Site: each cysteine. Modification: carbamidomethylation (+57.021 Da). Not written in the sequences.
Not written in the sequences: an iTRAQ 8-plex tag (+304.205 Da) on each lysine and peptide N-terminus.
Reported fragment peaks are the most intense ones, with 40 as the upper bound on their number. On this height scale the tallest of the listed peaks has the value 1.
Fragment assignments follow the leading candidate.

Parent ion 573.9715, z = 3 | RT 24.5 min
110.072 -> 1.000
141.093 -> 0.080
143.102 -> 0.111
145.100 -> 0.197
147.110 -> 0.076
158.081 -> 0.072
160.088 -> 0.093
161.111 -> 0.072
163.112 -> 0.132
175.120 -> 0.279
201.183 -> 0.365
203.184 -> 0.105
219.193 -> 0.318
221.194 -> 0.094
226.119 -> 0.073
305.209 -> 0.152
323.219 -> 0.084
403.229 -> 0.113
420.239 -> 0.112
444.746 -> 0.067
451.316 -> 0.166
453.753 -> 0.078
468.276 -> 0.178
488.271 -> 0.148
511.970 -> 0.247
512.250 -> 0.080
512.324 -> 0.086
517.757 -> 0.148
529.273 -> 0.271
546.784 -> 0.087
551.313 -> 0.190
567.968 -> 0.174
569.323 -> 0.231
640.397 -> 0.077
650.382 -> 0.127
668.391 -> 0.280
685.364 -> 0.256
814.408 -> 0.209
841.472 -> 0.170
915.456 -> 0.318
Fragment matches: 175.120: y(1), 529.273: y(4), 685.364: y(6), 814.408: y(7), 915.456: y(8), 468.276: b(1), 569.323: b(2), 668.391: b(3), 403.229: b(4) 2+, 453.753: b(5) 2+, 546.784: b(7) 2+, 512.250: y(4)-NH3, 517.757: y(9)-H2O 2+, 551.313: b(2)-H2O, 650.382: b(3)-H2O, 444.746: b(5)-H2O 2+, 640.397: a(3), 567.968: precursor-H2O 3+, 226.119: PQ internal, 110.072: imm H
Proposed peptides:
* YTVHTEGVPQER | 99%
Modified residues: only the fixed ones
Share of listed intensity explained: 60%
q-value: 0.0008
Precursor neutral mass: 1718.893 Da
Stretches of unproven order: P9-E11

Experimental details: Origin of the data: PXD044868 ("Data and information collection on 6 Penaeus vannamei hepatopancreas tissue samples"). organism=Penaeus vannamei. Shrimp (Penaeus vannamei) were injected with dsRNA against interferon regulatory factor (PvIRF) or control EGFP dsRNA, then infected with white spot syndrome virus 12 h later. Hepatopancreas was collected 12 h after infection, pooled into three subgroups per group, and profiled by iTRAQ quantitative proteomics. Experimental condition: material: hepatopancreas; treatment: white spot syndrome virus infection; time: 12 h post infection. Digestion enzyme: trypsin. Instrument of acquisition: Q Exactive HF.